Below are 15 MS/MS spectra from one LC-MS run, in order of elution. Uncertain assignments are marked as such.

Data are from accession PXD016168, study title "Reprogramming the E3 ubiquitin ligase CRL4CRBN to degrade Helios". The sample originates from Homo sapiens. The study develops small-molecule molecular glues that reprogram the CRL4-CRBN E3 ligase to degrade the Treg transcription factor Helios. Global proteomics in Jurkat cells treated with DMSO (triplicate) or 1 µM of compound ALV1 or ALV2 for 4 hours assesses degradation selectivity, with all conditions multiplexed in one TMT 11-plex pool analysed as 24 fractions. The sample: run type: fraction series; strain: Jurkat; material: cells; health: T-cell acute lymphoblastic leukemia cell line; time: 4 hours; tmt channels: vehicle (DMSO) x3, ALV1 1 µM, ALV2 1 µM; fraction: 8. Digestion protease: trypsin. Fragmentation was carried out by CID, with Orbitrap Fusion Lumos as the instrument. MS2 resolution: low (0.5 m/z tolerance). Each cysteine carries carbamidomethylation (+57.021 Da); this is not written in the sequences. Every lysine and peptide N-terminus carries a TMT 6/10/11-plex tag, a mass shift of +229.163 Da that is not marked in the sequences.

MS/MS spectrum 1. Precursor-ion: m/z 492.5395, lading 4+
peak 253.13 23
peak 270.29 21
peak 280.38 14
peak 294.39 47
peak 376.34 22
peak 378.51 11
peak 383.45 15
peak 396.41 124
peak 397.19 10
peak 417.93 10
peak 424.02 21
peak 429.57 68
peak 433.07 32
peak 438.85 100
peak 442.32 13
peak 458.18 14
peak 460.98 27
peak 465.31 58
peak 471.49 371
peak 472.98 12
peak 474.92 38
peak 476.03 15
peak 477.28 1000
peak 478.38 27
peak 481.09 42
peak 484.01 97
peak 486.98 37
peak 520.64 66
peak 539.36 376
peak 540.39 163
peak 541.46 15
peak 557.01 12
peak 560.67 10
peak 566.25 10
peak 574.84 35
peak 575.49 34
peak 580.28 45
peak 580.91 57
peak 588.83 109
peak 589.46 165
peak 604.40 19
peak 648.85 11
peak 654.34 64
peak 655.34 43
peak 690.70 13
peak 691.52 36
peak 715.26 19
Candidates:
* KPALGNHHDPAVPR | almost certain, 99%
Monoisotopic mass: 1966.1267 Da | Precursor mass error: +1.1 ppm | Share of listed intensity explained: 54% | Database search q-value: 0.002 | Species: Homo sapiens
Fragment annotation: y7++ (396.41), b8+++ (438.85), b9+++ (477.28), y5 (539.36), y5 isotope (540.39), b7++ (588.83), y6 (654.34)

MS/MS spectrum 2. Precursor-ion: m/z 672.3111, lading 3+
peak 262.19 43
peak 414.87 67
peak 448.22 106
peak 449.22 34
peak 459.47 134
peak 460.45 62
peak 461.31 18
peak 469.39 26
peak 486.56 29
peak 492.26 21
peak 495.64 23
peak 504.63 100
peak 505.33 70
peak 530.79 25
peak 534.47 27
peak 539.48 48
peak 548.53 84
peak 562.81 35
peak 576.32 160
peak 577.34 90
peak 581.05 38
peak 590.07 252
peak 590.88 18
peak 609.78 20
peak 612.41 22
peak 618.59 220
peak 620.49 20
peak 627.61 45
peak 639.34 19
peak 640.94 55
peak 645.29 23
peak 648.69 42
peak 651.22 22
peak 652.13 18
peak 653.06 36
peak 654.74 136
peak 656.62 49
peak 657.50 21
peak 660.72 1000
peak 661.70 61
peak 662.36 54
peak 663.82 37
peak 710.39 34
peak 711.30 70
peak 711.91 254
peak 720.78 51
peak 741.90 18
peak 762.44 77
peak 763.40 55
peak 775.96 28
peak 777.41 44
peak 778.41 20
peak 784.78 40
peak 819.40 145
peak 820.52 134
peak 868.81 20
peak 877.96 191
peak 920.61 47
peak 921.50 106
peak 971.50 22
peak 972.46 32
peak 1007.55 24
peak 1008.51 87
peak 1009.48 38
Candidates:
* M(ox)DPSTCASTGSVQWSR | almost certain, 99%
Monoisotopic mass: 2013.9087 Da | Precursor mass error: +1.4 ppm | Share of listed intensity explained: 29% | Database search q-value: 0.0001 | Species: Homo sapiens
Fragment annotation: y2 (262.19), y3 (448.22), y3 isotope (449.22), b2 (492.26), y9++ (504.63), b8++ (548.53), y4 (576.32), b9-H2O++ (590.07), b10-H2O++ (618.59), b5 (777.41), b5 isotope (778.41), y7 (819.40), y8 (920.61), y9 (1007.55), b7 (1008.51), b7 isotope (1009.48)

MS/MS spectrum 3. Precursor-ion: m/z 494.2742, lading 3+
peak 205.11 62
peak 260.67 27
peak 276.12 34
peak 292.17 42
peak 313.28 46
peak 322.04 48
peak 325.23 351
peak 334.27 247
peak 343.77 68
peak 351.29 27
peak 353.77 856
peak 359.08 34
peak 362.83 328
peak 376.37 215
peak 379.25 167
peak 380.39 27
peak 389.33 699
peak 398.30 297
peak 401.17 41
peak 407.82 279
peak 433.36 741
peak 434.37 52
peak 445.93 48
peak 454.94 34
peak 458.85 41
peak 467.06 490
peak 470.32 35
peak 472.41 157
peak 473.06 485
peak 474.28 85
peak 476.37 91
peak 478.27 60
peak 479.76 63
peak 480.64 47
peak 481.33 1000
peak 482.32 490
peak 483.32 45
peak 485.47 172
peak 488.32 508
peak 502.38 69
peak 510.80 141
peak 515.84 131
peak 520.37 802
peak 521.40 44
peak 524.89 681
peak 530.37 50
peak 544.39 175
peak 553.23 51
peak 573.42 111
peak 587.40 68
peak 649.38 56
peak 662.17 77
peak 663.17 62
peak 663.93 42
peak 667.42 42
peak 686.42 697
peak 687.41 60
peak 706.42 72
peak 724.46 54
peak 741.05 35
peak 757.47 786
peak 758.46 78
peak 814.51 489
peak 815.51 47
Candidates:
* EDVLAGM(ox)SGK | almost certain, 99%
Monoisotopic mass: 1479.8009 Da | Precursor mass error: -0.1 ppm | Share of listed intensity explained: 62% | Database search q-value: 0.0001 | Species: Homo sapiens
Fragment annotation: y4++ (334.27), y5++ (362.83), y1 (376.37), b5++ (379.25), y6++ (398.30), b6++ (407.82), y2 (433.36), y2 isotope (434.37), y7++ (454.94), b7-H2O++ (472.41), b7++ (481.33), precursor-H2O+++ (488.32), y3-H2O (502.38), b8-H2O++ (515.84), y3 (520.37), y3 isotope (521.40), b8++ (524.89), b9-H2O++ (544.39), b3 (573.42), y4-H2O (649.38), y4 (667.42), b4 (686.42), b4 isotope (687.41), y5 (724.46), b5 (757.47), b5 isotope (758.46), b6 (814.51), b6 isotope (815.51)

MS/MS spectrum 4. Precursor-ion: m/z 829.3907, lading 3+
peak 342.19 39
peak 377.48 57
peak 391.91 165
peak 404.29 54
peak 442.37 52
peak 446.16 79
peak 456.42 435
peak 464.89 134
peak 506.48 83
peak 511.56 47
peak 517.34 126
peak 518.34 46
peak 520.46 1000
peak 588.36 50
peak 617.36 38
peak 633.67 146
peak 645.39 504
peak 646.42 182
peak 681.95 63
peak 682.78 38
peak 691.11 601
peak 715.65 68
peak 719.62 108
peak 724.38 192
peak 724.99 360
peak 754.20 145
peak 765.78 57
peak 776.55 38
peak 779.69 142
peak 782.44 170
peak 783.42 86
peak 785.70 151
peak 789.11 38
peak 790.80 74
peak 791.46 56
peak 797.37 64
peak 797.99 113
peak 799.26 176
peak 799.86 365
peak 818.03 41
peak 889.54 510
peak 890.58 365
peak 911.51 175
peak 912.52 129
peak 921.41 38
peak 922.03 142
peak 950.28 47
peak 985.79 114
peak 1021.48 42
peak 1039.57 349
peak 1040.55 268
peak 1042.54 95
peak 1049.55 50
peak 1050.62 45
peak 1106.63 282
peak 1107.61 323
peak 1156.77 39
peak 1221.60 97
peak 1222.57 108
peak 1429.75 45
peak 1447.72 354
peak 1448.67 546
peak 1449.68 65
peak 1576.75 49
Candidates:
* SEAQHEQPEDGCPFGALTQR | almost certain, 99%
Monoisotopic mass: 2485.1495 Da | Precursor mass error: +0.3 ppm | Share of listed intensity explained: 64% | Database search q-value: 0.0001 | Species: Homo sapiens
Fragment annotation: b5++ (391.91), y3 (404.29), b2 (446.16), b6++ (456.42), y4 or b3 (517.34), b7++ (520.46), y5 (588.36), a4 (617.36), b9++ (633.67), y6 or b4 (645.39), b10-H2O++ (681.95), b10++ (691.11), b11++ (719.62), y13++ or y19+++ (724.38), b5 (782.44), b5 isotope (783.42), b12++ (799.26), y8 (889.54), y8 isotope (890.58), b6 (911.51), b6 isotope (912.52), y17++ or b16++ (985.79), b7 (1039.57), b7 isotope (1040.55), y9 (1049.55), y10 (1106.63), b19++ (1156.77), y11 (1221.60), y13-H2O (1429.75), y13 (1447.72)

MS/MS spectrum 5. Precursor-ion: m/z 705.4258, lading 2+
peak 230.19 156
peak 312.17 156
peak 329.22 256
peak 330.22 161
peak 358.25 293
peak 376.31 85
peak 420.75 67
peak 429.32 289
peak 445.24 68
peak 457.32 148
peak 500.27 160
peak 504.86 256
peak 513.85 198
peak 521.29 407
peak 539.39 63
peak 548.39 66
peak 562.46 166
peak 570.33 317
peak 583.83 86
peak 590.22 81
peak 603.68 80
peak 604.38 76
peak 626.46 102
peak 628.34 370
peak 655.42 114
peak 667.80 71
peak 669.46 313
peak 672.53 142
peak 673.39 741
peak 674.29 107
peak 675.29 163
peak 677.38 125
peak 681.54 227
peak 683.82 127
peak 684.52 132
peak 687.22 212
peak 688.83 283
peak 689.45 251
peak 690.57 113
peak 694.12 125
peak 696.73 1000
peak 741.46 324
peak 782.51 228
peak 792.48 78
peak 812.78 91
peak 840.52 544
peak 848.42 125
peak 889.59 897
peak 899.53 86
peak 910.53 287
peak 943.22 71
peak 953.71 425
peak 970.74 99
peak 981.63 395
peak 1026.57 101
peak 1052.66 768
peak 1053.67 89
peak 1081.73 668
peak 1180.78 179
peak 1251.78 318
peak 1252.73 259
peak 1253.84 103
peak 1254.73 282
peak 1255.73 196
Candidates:
* QAAQLVLQPGR | almost certain, 99%
Monoisotopic mass: 1408.8353 Da | Precursor mass error: +1.2 ppm | Share of listed intensity explained: 47% | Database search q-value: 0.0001 | Species: Homo sapiens
Fragment annotation: y3-NH3 (312.17), y3 (329.22), b1 (358.25), b2 (429.32), y4 (457.32), b3 (500.27), y5 (570.33), b4 (628.34), y6 (669.46), precursor-H2O++ (696.73), b5 (741.46), y7 (782.51), b6 (840.52), y8 (910.53), b7 (953.71), y9 (981.63), y10 (1052.66), y10 isotope (1053.67), b8 (1081.73)

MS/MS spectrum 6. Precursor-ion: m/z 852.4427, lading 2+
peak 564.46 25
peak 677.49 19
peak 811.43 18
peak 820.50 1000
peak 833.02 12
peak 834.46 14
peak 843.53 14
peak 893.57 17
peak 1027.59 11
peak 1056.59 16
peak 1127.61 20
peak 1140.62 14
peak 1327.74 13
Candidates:
* M(ox)AEAYSEIGMK | highly likely, 90%
Monoisotopic mass: 1702.8676 Da | Precursor mass error: +1.9 ppm | Share of listed intensity explained: 9% | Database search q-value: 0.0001 | Species: Homo sapiens
Fragment annotation: y3 (564.46), y4 (677.49), b5 (811.43), b7 (1027.59), y8 (1127.61), b8 (1140.62)

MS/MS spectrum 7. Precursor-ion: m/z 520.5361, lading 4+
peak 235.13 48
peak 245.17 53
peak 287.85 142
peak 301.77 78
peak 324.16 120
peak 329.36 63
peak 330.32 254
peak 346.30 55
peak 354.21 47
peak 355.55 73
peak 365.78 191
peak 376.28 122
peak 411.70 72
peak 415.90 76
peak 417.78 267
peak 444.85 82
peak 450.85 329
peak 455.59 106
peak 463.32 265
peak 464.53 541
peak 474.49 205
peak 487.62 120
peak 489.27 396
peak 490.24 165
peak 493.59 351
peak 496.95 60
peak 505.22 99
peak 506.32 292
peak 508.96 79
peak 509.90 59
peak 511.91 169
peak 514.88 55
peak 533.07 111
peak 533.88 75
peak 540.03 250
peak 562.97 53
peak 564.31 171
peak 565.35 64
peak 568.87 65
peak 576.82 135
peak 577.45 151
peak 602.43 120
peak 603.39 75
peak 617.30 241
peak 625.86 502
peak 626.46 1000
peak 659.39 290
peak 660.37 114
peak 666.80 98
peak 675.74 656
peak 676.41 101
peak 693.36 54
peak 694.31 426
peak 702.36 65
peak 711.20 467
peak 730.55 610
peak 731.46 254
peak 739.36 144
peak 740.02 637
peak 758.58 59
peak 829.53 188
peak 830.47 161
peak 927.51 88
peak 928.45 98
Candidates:
* VCIGAVWHPHETSK | almost certain, 99%
Monoisotopic mass: 2078.1137 Da | Precursor mass error: +0.8 ppm | Share of listed intensity explained: 53% | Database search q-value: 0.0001 | Species: Homo sapiens
Fragment annotation: b1 (329.36), y1 (376.28), y8+++ (417.78), y9+++ (450.85), y2 (463.32), y6++ (464.53), y10+++ (474.49), b2 (489.27), b2 isotope (490.24), y11+++ (493.59), y7++ (533.07), y3 (564.31), y3 isotope (565.35), b8++ (576.82), b3 (602.43), b4 (659.39), b4 isotope (660.37), y9++ (675.74), y4-NH3 (676.41), y4 (693.36), b10++ (694.31), y10++ (711.20), b5 or y11-H2O++ (730.55), y11++ (739.36), b11++ (758.58), b6 (829.53), y5 (830.47), y6 (927.51)

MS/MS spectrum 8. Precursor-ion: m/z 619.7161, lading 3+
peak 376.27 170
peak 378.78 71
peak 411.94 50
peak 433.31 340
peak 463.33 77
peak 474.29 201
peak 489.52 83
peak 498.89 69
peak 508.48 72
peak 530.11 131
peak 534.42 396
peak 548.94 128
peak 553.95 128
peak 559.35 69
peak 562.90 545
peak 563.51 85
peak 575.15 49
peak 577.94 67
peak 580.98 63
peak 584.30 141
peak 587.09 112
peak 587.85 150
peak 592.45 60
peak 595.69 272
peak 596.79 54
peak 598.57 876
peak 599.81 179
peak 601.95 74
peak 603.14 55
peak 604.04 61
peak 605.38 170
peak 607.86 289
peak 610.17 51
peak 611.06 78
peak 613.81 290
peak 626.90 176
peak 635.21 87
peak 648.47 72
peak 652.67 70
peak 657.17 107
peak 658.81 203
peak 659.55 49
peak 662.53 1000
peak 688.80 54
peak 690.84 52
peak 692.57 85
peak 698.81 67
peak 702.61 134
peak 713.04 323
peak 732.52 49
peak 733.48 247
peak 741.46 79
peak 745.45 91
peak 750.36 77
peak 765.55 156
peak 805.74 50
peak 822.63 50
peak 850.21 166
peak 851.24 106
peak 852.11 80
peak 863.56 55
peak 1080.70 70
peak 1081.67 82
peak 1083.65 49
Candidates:
* RLPILSSQAGATGK | almost certain, 99%
Monoisotopic mass: 1856.1249 Da | Precursor mass error: +0.8 ppm | Share of listed intensity explained: 52% | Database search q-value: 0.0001 | Species: Homo sapiens
Fragment annotation: y1 (376.27), b5++ (411.94), y2 (433.31), b7++ (498.89), y3 (534.42), b8-H2O++ (553.95), b8++ (562.90), b9++ (598.57), y4 (605.38), precursor-H2O+++ (613.81), b10++ (626.90), b11++ or y5 (662.53), b4-NH3 (692.57), b12++ (713.04), y6 (733.48), b13++ (741.46), b5 (822.63)

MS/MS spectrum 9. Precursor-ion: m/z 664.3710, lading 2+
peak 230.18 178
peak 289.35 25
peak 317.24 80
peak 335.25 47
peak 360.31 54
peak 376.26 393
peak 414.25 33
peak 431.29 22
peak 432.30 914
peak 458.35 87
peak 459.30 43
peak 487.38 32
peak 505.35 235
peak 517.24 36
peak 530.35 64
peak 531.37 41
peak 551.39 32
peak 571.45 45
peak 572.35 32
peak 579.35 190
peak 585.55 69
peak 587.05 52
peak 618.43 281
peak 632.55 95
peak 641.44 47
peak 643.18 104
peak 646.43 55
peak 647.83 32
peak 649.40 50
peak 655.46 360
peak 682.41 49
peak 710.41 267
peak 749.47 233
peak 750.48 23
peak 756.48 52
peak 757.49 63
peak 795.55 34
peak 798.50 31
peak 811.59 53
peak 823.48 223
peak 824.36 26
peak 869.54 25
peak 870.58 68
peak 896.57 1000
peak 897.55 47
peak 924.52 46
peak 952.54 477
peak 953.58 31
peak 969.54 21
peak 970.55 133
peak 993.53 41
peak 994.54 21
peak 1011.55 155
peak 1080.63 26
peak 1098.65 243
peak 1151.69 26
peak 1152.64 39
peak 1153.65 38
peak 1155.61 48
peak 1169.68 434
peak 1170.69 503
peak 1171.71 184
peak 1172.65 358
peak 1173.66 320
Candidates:
* SDFMLEK | almost certain, 99%
Monoisotopic mass: 1326.7259 Da | Precursor mass error: +1.1 ppm | Share of listed intensity explained: 57% | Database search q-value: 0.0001 | Species: Homo sapiens
Fragment annotation: a1 (289.35), b1 (317.24), y1 (376.26), b2-H2O (414.25), b2 (432.30), y2-H2O (487.38), y2 (505.35), a3 (551.39), b3 (579.35), y3 (618.43), precursor-H2O++ (655.46), a4 (682.41), b4 (710.41), y4 (749.47), y4 isotope (750.48), b5 (823.48), b5 isotope (824.36), y5 (896.57), y5 isotope (897.55), a6 (924.52), b6 (952.54), b6 isotope (953.58), y6-H2O (993.53), y6 (1011.55)

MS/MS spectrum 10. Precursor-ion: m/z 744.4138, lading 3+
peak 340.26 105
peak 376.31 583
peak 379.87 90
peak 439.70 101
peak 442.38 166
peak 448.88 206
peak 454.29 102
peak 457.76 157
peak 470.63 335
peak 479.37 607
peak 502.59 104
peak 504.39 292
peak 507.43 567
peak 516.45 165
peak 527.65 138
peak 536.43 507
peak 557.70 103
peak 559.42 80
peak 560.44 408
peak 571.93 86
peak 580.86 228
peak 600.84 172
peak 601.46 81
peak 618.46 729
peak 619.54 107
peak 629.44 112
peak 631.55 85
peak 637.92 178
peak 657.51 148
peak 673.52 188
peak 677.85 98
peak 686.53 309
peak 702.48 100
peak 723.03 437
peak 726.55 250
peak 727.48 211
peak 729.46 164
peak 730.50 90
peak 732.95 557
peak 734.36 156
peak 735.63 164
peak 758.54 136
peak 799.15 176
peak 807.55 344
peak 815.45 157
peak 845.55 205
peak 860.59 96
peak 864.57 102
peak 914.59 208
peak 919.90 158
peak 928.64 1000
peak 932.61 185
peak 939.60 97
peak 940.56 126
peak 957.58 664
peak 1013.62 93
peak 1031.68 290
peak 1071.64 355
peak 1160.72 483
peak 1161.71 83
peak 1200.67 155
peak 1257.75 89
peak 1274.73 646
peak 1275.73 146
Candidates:
* IVSQTSSVENPLENQK | almost certain, 99%
Monoisotopic mass: 2230.2211 Da | Precursor mass error: -0.7 ppm | Share of listed intensity explained: 68% | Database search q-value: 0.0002 | Species: Homo sapiens
Fragment annotation: y1 (376.31), b2 (442.38), y6++ (479.37), y2 (504.39), b8-H2O++ (507.43), b8++ (516.45), y7++ (536.43), b9-H2O++ (571.93), b9++ (580.86), y8++ (600.84), y3 (618.46), y3 isotope (619.54), b10++ (637.92), b4 (657.51), b11++ (686.53), y4-H2O (729.46), y4-H2O isotope (730.50), b5 (758.54), b13++ (807.55), b6 (845.55), y5 (860.59), b14++ (864.57), b7-H2O (914.59), b15++ (928.64), b7 (932.61), y6-H2O (939.60), y6-NH3 (940.56), y6 (957.58), b8-H2O (1013.62), b8 (1031.68), y7 (1071.64), b9 (1160.72), b9 isotope (1161.71), y8 (1200.67), b10 (1274.73), b10 isotope (1275.73)

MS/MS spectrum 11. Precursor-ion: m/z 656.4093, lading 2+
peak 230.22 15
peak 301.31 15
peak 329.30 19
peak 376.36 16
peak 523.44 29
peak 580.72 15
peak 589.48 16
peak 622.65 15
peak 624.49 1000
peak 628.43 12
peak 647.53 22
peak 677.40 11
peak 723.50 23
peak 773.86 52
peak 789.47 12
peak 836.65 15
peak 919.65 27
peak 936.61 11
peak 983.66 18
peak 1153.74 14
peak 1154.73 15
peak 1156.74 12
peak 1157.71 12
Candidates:
* VFLAEFK | about even, 50%
* VM(ox)LTVFK | about even, 40%
Fragment annotation for the first candidate: a1 (301.31), b1 (329.30), y1 (376.36), y2 (523.44), b3 (589.48), precursor-H2O++ (647.53), y4 (723.50), b6-NH3 (919.65), b6 (936.61)

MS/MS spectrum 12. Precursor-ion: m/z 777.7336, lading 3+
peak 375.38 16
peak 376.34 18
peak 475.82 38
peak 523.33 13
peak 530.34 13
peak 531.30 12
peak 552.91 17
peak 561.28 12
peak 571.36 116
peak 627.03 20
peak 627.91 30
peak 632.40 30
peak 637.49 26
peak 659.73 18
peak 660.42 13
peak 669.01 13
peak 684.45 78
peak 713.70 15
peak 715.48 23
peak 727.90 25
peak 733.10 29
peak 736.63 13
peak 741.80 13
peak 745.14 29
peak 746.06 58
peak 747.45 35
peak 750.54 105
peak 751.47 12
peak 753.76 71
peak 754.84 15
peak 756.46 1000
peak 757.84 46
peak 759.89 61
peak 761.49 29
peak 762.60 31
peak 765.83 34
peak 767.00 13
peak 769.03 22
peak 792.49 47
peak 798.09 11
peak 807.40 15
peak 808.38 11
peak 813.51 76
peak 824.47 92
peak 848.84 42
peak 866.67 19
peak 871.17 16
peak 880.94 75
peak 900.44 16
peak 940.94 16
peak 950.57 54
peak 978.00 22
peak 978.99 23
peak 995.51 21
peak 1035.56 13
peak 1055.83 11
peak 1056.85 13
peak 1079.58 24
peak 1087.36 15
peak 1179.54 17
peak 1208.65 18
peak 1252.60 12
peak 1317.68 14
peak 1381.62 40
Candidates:
* M(ox)ALAFSEQEEHELPVLSR | almost certain, 99%
Monoisotopic mass: 2330.1779 Da | Precursor mass error: +0.4 ppm | Share of listed intensity explained: 32% | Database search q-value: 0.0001 | Species: Homo sapiens
Fragment annotation: y8++ (475.82), y5 (571.36), b4 (632.40), y6 (684.45), b11-H2O++ (750.54), b11++ (759.89), b5-H2O (761.49), y7 (813.51), b12++ (824.47), b13++ (880.94), y8 (950.57), y17++ (978.00), b15++ (978.99), b7 (995.51), y9 (1079.58), y10 (1208.65), b9 (1252.60), b10 (1381.62)

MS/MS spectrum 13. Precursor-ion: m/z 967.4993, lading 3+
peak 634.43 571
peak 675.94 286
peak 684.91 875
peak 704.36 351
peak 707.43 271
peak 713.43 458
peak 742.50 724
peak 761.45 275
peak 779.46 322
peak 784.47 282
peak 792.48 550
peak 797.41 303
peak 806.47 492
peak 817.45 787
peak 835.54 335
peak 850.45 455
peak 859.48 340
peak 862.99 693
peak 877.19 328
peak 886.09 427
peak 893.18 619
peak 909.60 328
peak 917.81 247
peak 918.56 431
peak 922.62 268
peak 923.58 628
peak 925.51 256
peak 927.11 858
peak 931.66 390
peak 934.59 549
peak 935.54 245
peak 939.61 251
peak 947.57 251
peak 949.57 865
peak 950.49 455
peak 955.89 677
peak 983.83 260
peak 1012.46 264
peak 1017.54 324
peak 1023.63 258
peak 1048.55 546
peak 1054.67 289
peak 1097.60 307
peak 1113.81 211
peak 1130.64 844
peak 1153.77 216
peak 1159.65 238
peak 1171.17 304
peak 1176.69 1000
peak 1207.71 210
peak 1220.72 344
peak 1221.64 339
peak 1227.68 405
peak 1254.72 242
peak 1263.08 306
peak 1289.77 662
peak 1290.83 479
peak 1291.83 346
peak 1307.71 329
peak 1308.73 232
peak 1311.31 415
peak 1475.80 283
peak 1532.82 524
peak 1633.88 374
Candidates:
* ELEEETGLHTGWIQNGGLFIASNR | almost certain, 99%
Monoisotopic mass: 2899.4667 Da | Precursor mass error: +3.2 ppm | Share of listed intensity explained: 50% | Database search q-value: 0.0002 | Species: Homo sapiens
Fragment annotation: b9++ (634.43), b10++ (684.91), y6 (707.43), b11++ (713.43), b12++ (806.47), y15++ (817.45), b5 (859.48), b13++ (862.99), y16++ (886.09), b14++ (927.11), y9 (934.59), y9 isotope (935.54), b15++ (983.83), b16++ (1012.46), b7 (1017.54), y10 (1048.55), b18++ (1097.60), b8 (1130.64), y11-NH3 (1159.65), b19++ (1171.17), y11 (1176.69), b20++ (1227.68), y12 (1289.77), y12 isotope (1290.83), y13 (1475.80), y14 (1532.82), y15 (1633.88)

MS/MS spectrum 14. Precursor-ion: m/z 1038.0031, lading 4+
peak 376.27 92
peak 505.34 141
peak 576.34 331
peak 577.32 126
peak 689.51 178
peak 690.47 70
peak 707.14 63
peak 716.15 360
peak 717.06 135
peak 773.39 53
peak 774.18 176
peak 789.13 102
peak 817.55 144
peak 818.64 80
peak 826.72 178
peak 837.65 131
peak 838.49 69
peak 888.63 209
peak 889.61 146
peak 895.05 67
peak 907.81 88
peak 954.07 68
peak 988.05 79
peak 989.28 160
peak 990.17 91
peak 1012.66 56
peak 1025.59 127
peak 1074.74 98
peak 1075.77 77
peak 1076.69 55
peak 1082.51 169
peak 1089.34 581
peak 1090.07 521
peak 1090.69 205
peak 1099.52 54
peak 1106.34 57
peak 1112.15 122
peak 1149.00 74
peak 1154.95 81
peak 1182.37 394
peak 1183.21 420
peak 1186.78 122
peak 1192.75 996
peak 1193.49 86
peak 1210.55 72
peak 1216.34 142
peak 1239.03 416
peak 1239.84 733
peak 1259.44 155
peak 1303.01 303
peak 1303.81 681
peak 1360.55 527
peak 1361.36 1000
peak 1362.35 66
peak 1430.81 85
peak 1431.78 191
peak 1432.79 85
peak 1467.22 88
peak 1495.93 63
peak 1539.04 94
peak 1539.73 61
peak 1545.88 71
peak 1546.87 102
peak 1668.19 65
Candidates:
* MVVGGAQAGDAGTYHCTAAEWIQDPDGSWAQIAEK | highly likely, 90%
Monoisotopic mass: 4147.9774 Da | Precursor mass error: +1.4 ppm | Share of listed intensity explained: 39% | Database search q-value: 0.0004 | Species: Homo sapiens
Fragment annotation: y1 (376.27), y2 (505.34), y3 (576.34), y3 isotope (577.32), y4 (689.51), y4 isotope (690.47), y11++ (716.15), y12++ (773.39), y5 (817.55), y5 isotope (818.64), y13++ (837.65), y6 (888.63), y6 isotope (889.61), b18++ (989.28), y7 (1074.74), y7 isotope (1075.77), b20++ (1089.34), b21++ (1182.37), b11 (1186.78), b22++ (1239.03), b23++ (1303.01), b24++ (1360.55), y11 (1430.81), y12 (1545.88)

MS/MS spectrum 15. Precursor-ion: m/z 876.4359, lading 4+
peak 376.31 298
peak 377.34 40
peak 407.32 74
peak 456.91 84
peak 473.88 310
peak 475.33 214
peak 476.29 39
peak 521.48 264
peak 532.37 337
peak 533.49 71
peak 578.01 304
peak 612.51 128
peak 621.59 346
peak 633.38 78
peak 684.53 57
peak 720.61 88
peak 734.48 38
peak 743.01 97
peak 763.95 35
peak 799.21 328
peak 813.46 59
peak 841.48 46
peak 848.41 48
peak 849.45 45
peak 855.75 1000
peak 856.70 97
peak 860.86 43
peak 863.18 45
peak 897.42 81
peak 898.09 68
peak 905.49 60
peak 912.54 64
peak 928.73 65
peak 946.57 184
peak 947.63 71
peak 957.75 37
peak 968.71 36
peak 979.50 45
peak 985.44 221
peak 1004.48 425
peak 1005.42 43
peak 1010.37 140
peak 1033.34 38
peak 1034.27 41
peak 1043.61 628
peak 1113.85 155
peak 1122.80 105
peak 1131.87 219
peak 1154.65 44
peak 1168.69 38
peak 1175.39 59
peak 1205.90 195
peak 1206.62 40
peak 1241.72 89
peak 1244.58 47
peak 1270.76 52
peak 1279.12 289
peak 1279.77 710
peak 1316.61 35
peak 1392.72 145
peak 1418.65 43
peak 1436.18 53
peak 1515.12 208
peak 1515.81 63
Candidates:
* HGFELVELSPEELPEEDDDFPESTGVK | almost certain, 99%
Monoisotopic mass: 3501.7081 Da | Precursor mass error: +1.8 ppm | Share of listed intensity explained: 60% | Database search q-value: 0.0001 | Species: Homo sapiens
Fragment annotation: y1 (376.31), y1 isotope (377.34), b6++ (456.91), y7++ (473.88), y2 (475.33), y2 isotope (476.29), b7++ (521.48), y3 (532.37), y3 isotope (533.49), b8++ (578.01), b9-H2O++ (612.51), b9++ (621.59), y4 (633.38), y5 (720.61), b11++ (734.48), b12++ (799.21), b5 (813.46), b13++ (855.75), y14++ (897.42), b6 (912.54), y7 (946.57), y7 isotope (947.63), b15++ (968.71), b16++ (1033.34), y18-H2O++ (1122.80), y18++ (1131.87), b8 (1154.65), y19++ (1175.39), b19++ (1205.90), b9 (1241.72), b20++ (1279.12), b25++ (1515.12)